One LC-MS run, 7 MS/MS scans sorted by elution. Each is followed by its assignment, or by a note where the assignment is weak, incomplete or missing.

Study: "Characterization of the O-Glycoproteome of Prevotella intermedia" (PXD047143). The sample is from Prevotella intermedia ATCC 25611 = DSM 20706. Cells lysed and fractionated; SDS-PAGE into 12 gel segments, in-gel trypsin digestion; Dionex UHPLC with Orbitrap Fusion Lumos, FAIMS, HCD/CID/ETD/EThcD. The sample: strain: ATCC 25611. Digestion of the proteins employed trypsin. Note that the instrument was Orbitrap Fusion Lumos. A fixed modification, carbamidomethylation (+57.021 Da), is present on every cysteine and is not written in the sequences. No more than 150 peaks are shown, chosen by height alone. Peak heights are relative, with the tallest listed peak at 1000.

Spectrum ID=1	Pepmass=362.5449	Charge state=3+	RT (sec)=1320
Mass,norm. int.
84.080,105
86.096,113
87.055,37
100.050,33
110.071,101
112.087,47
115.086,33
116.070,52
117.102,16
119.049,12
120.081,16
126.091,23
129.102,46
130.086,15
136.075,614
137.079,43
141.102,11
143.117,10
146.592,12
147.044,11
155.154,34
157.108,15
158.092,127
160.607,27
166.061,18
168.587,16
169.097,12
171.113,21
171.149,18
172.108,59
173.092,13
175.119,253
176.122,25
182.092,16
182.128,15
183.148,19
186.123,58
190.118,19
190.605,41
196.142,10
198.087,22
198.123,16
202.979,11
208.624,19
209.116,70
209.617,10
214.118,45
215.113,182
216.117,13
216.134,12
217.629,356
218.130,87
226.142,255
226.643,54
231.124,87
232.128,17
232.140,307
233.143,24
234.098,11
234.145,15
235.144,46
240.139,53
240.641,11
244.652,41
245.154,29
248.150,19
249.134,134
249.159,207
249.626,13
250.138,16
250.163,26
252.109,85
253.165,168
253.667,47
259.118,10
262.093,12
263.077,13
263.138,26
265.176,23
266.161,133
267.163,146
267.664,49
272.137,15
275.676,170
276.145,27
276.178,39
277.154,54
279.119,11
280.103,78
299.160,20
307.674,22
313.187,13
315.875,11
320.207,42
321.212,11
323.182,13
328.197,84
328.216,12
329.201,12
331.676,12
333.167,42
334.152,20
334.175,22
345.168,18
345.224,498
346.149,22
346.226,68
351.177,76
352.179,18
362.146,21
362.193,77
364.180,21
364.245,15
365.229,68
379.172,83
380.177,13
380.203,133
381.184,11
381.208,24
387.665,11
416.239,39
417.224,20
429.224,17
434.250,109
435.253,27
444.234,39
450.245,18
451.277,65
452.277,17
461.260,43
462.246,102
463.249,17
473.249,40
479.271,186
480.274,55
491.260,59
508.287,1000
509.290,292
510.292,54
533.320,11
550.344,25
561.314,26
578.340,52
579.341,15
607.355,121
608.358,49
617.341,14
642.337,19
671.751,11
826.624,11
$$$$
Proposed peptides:
  KHNVVYLGR	99%
Calculated monoisotopic mass: 1084.6142 Da; Intensity explained: 64%; Bond coverage: 7 of 8; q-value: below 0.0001
Ion assignments: 175.119 y_1; 232.140 y_2; 345.224 y_3; 508.287 y_4; 607.355 y_5; 266.161 b_2; 380.203 b_3; 190.605 b_3++; 479.271 b_4; 240.139 b_4++; 578.340 b_5; 157.108 y_1-H2O; 158.092 y_1-NH3; 215.113 y_2-NH3; 328.197 y_3-NH3; 491.260 y_4-NH3; 248.150 b_2-H2O; 249.134 b_2-NH3; 182.092 b_3-NH3++; 461.260 b_4-H2O; 462.246 b_4-NH3; 561.314 b_5-NH3; 451.277 a_4; 550.344 a_5; 143.117 LG-CO internal; 171.113 LG internal; 186.123 NV-CO internal; 214.118 NV internal; 235.144 VY-CO internal; 249.159 YL-CO internal; 252.109 HN internal; 263.138 VY internal; 277.154 YL internal; 313.187 NVV internal; 334.175 YLG internal; 351.177 HNV internal; 450.245 HNVV internal; 84.080 immonium K-NH3; 86.096 immonium L/I; 87.055 immonium N; 110.071 immonium H; 112.087 immonium R-NH3; 136.075 immonium Y; 137.079 immonium Y isotope; 176.122 y_1 isotope; 216.117 y_2-NH3 isotope; 233.143 y_2 isotope; 240.641 b_4++ isotope; 250.138 b_2-NH3 isotope; 250.163 YL-CO internal isotope; 329.201 y_3-NH3 isotope; 346.226 y_3 isotope; 352.179 HNV internal isotope; 381.208 b_3 isotope; 452.277 a_4 isotope; 463.249 b_4-NH3 isotope; 480.274 b_4 isotope; 509.290 y_4 isotope; 510.292 y_4 2nd isotope; 579.341 b_5 isotope; 608.358 y_5 isotope

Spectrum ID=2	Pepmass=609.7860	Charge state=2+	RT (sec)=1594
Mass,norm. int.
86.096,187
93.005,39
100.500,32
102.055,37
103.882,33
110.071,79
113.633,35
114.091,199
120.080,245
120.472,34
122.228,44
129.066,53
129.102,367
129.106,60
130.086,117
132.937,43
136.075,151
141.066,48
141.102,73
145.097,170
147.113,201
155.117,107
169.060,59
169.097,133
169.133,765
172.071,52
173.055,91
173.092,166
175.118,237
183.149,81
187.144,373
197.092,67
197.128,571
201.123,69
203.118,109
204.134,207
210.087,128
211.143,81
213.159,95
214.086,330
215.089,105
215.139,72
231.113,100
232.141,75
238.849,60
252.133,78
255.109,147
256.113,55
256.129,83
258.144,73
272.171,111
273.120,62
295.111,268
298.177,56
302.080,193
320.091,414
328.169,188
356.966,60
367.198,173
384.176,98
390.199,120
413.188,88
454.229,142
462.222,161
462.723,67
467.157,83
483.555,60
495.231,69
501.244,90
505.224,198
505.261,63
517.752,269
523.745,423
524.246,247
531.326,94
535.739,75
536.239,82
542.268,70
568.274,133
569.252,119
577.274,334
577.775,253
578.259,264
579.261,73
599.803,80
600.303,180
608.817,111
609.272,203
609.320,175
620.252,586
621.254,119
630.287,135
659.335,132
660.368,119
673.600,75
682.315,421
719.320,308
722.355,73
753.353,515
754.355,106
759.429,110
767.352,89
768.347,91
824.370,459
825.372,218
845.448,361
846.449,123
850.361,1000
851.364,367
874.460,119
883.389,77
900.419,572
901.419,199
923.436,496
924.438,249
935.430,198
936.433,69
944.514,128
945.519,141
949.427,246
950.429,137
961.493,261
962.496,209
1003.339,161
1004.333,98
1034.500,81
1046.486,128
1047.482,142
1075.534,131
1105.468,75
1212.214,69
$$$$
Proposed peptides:
  ATPVMVDDNEK	99%
Calculated monoisotopic mass: 1217.5598 Da; Intensity explained: 25%; Bond coverage: 8 of 10; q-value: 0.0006
Ion assignments: 147.113 y_1; 390.199 y_3; 505.224 y_4; 620.252 y_5; 719.320 y_6; 850.361 y_7; 949.427 y_8; 1046.486 y_9; 523.745 y_9++; 173.092 b_2; 129.102 y_1-H2O; 130.086 y_1-NH3; 258.144 y_2-H2O; 252.133 b_3-H2O; 145.097 a_2; 298.177 TPV internal; 328.169 PVM internal; 102.055 immonium E; 524.246 y_9++ isotope; 621.254 y_5 isotope; 851.364 y_7 isotope; 950.429 y_8 isotope; 1047.482 y_9 isotope

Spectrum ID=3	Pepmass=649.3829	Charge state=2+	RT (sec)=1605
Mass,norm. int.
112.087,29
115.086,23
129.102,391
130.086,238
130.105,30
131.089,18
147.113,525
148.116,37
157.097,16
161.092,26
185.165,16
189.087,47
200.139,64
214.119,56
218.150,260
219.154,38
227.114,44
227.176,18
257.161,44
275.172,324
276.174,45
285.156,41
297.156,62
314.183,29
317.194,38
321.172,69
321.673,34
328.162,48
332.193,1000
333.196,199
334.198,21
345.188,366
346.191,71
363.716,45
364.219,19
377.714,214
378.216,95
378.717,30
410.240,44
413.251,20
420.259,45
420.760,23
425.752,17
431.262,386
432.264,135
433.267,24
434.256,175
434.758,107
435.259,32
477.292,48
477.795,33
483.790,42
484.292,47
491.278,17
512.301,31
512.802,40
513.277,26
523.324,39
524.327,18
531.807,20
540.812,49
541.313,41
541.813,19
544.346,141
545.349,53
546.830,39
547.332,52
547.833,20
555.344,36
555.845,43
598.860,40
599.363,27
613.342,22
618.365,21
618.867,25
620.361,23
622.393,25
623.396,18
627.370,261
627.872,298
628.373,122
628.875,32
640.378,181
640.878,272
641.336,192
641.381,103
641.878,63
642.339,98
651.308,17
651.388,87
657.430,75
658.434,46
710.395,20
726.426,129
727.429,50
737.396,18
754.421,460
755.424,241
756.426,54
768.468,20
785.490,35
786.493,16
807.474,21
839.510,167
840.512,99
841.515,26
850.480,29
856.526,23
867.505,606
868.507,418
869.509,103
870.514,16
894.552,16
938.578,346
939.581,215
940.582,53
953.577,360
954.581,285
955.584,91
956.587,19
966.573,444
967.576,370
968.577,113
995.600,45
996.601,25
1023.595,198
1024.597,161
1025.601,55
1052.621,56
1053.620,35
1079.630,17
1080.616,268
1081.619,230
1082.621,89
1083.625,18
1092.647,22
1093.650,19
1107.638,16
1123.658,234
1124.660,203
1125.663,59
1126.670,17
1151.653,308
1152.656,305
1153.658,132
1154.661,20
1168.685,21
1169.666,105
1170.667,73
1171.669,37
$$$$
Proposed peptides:
  TSRPAQLLVGGAK	99%
Calculated monoisotopic mass: 1296.7514 Da; Intensity explained: 91%; Bond coverage: 12 of 12; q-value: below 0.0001
Ion assignments: 147.113 y_1; 218.150 y_2; 275.172 y_3; 332.193 y_4; 431.262 y_5; 544.346 y_6; 657.430 y_7; 785.490 y_8; 856.526 y_9; 953.577 y_10; 477.292 y_10++; 555.344 y_11++; 598.860 y_12++; 189.087 b_2; 345.188 b_3; 513.277 b_5; 641.336 b_6; 321.172 b_6++; 754.421 b_7; 377.714 b_7++; 867.505 b_8; 434.256 b_8++; 966.573 b_9; 483.790 b_9++; 1023.595 b_10; 512.301 b_10++; 1080.616 b_11; 540.812 b_11++; 1151.653 b_12; 129.102 y_1-H2O; 130.086 y_1-NH3; 200.139 y_2-H2O; 257.161 y_3-H2O; 314.183 y_4-H2O; 768.468 y_8-NH3; 1092.647 y_11-NH3; 546.830 y_11-NH3++; 328.162 b_3-NH3; 737.396 b_7-NH3; 850.480 b_8-NH3; 531.807 b_11-H2O++; 161.092 a_2; 317.194 a_3; 613.342 a_6; 726.426 a_7; 839.510 a_8; 938.578 a_9; 995.600 a_10; 1052.621 a_11; 1123.658 a_12; 640.378 precursor-H2O++; 157.097 VG internal; 214.119 VGG internal; 227.176 LL internal; 285.156 VGGA internal; 297.156 PAQ internal; 410.240 PAQL internal; 523.324 PAQLL internal; 622.393 PAQLLV internal; 112.087 immonium R-NH3; 130.105 y_1-H2O isotope; 131.089 y_1-NH3 isotope; 148.116 y_1 isotope; 219.154 y_2 isotope; 276.174 y_3 isotope; 321.673 b_6++ isotope; 333.196 y_4 isotope; 334.198 y_4 2nd isotope; 346.191 b_3 isotope; 378.216 b_7++ isotope; 378.717 b_7++ 2nd isotope; 432.264 y_5 isotope; 433.267 y_5 2nd isotope; 434.758 b_8++ isotope; 435.259 b_8++ 2nd isotope; 477.795 y_10++ isotope; 484.292 b_9++ isotope; 512.802 b_10++ isotope; 524.327 PAQLL internal isotope; 541.313 b_11++ isotope; 541.813 b_11++ 2nd isotope; 545.349 y_6 isotope; 547.332 y_11-NH3++ isotope; 547.833 y_11-NH3++ 2nd isotope; 555.845 y_11++ isotope; 599.363 y_12++ isotope; 623.396 PAQLLV internal isotope; 640.878 precursor-H2O++ isotope; 641.381 precursor-H2O++ 2nd isotope; 641.878 precursor-H2O++ 3rd isotope; 642.339 b_6 isotope; 658.434 y_7 isotope; 727.429 a_7 isotope; 755.424 b_7 isotope; 756.426 b_7 2nd isotope; 786.493 y_8 isotope; 840.512 a_8 isotope; 841.515 a_8 2nd isotope; 868.507 b_8 isotope; 869.509 b_8 2nd isotope; 870.514 b_8 3rd isotope; 939.581 a_9 isotope; 940.582 a_9 2nd isotope; 954.581 y_10 isotope; 955.584 y_10 2nd isotope; 956.587 y_10 3rd isotope; 967.576 b_9 isotope; 968.577 b_9 2nd isotope; 996.601 a_10 isotope; 1024.597 b_10 isotope; 1025.601 b_10 2nd isotope; 1053.620 a_11 isotope; 1081.619 b_11 isotope; 1082.621 b_11 2nd isotope; 1083.625 b_11 3rd isotope; 1093.650 y_11-NH3 isotope; 1124.660 a_12 isotope; 1125.663 a_12 2nd isotope; 1126.670 a_12 3rd isotope; 1152.656 b_12 isotope; 1153.658 b_12 2nd isotope; 1154.661 b_12 3rd isotope

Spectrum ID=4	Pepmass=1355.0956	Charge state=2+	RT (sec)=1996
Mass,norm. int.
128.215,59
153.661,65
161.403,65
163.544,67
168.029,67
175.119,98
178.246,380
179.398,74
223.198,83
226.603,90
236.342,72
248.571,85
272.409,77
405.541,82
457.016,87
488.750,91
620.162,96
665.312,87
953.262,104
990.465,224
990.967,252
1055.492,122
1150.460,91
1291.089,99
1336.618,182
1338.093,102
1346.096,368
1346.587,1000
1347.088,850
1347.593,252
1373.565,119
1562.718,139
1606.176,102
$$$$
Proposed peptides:
  ENNNEEGGFRPEGFGSNLQGGGSAER	60%
Ion assignments: 175.119 y_1; 1336.618 y_14; 1562.718 y_16; 990.465 y_20++; 1373.565 b_12; 1346.096 precursor-H2O++; 1346.587 precursor-NH3++; 990.967 y_20++ isotope; 1347.088 precursor-NH3++ isotope; 1347.593 precursor-NH3++ 2nd isotope

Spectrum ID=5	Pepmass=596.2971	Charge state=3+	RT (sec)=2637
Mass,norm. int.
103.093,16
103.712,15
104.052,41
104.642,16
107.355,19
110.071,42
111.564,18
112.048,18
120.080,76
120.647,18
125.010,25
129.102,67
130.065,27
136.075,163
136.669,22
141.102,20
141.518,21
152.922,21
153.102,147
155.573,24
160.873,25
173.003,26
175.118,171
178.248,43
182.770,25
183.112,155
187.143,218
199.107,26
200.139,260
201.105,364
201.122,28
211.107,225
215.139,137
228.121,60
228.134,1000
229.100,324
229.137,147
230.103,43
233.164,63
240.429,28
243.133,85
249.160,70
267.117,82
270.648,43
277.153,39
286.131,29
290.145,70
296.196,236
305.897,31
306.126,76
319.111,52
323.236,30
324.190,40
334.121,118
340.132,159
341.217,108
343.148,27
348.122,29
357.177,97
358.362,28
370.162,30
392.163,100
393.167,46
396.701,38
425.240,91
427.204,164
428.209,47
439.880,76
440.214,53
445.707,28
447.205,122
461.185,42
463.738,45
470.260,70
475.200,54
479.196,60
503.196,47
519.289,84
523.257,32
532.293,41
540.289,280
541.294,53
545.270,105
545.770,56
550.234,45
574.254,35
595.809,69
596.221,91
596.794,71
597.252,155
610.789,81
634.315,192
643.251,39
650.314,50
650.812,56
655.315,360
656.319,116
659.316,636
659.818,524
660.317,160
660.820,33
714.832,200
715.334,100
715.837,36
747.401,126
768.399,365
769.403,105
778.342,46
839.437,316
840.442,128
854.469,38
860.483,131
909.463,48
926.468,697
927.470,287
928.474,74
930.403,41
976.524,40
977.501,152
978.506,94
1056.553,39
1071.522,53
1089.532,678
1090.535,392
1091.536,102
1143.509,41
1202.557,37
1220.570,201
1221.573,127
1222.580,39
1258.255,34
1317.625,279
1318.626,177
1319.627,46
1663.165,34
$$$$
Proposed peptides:
  LNIEPMYSALDIHDR	99%
Calculated monoisotopic mass: 1785.8720 Da; Intensity explained: 71%; Bond coverage: 13 of 14; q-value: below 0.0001
Ion assignments: 175.118 y_1; 290.145 y_2; 427.204 y_3; 540.289 y_4; 270.648 y_4++; 655.315 y_5; 768.399 y_6; 839.437 y_7; 926.468 y_8; 463.738 y_8++; 1089.532 y_9; 545.270 y_9++; 1220.570 y_10; 610.789 y_10++; 1317.625 y_11; 659.316 y_11++; 228.134 b_2; 341.217 b_3; 470.260 b_4; 523.257 y_4-NH3; 1071.522 y_9-H2O; 1202.557 y_10-H2O; 650.314 y_11-H2O++; 714.832 y_12-H2O++; 211.107 b_2-NH3; 324.190 b_3-NH3; 200.139 a_2; 201.105 PM-CO internal; 215.139 IE-CO internal; 229.100 PM internal; 243.133 IE internal; 357.177 NIE internal; 392.163 PMY internal; 479.196 PMYS internal; 550.234 PMYSA internal; 104.052 immonium M; 110.071 immonium H; 136.075 immonium Y; 229.137 b_2 isotope; 230.103 PM internal isotope; 393.167 PMY internal isotope; 428.209 y_3 isotope; 541.294 y_4 isotope; 545.770 y_9++ isotope; 650.812 y_11-H2O++ isotope; 656.319 y_5 isotope; 659.818 y_11++ isotope; 660.317 y_11++ 2nd isotope; 660.820 y_11++ 3rd isotope; 715.334 y_12-H2O++ isotope; 715.837 y_12-H2O++ 2nd isotope; 769.403 y_6 isotope; 840.442 y_7 isotope; 927.470 y_8 isotope; 928.474 y_8 2nd isotope; 1090.535 y_9 isotope; 1091.536 y_9 2nd isotope; 1221.573 y_10 isotope; 1222.580 y_10 2nd isotope; 1318.626 y_11 isotope; 1319.627 y_11 2nd isotope

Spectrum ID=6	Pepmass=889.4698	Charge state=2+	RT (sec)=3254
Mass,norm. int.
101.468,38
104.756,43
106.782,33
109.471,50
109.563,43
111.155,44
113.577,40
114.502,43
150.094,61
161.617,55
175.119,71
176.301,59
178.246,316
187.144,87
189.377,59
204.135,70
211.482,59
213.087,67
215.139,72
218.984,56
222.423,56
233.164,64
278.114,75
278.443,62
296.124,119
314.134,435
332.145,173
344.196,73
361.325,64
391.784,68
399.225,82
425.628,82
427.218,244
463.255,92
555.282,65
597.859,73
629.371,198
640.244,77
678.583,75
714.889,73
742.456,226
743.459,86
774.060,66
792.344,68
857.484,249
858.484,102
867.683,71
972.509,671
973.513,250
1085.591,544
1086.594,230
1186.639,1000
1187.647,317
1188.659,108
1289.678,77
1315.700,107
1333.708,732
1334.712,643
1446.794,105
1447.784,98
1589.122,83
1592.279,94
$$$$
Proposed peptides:
  ETTLFTLDDINAVVAR	99%
Calculated monoisotopic mass: 1776.9258 Da; Intensity explained: 72%; Bond coverage: 9 of 15; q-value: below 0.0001
Ion assignments: 175.119 y_1; 629.371 y_6; 742.456 y_7; 857.484 y_8; 972.509 y_9; 1085.591 y_10; 1186.639 y_11; 1333.708 y_12; 1446.794 y_13; 332.145 b_3; 1315.700 y_12-H2O; 714.889 y_13-H2O++; 213.087 b_2-H2O; 314.134 b_3-H2O; 427.218 b_4-H2O; 187.144 TL-CO internal; 215.139 TL internal; 463.255 TTLF internal; 743.459 y_7 isotope; 858.484 y_8 isotope; 973.513 y_9 isotope; 1086.594 y_10 isotope; 1187.647 y_11 isotope; 1188.659 y_11 2nd isotope; 1334.712 y_12 isotope

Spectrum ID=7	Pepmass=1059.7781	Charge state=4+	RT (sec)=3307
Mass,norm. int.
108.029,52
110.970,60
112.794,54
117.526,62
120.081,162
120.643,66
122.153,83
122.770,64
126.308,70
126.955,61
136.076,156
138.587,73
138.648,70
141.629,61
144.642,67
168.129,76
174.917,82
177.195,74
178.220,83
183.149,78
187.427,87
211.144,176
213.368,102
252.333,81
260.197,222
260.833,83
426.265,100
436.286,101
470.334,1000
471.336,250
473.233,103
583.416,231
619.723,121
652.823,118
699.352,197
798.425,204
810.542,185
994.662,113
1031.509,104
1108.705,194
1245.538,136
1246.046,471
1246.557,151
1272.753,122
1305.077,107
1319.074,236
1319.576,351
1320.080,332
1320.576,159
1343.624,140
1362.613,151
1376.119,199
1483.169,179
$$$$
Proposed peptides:
  RQNSNVVM(+15.99)YTLTTDDGRYDDEFLTNYNAINIIPLLK	90%
Calculated monoisotopic mass: 4235.0845 Da; Intensity explained: 59%; Bond coverage: 12 of 35; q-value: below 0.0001
Ion assignments: 260.197 y_2; 470.334 y_4; 583.416 y_5; 810.542 y_7; 994.662 y_9; 1108.705 y_10; 699.352 b_6; 798.425 b_7; 473.233 b_8++; 1245.538 b_21++; 1319.074 b_22++; 1483.169 b_25++; 652.823 b_11-H2O++; 183.149 IP-CO internal; 211.144 IP internal; 120.081 immonium F; 136.076 immonium Y; 471.336 y_4 isotope; 1319.576 b_22++ isotope; 1320.080 b_22++ 2nd isotope; 1320.576 b_22++ 3rd isotope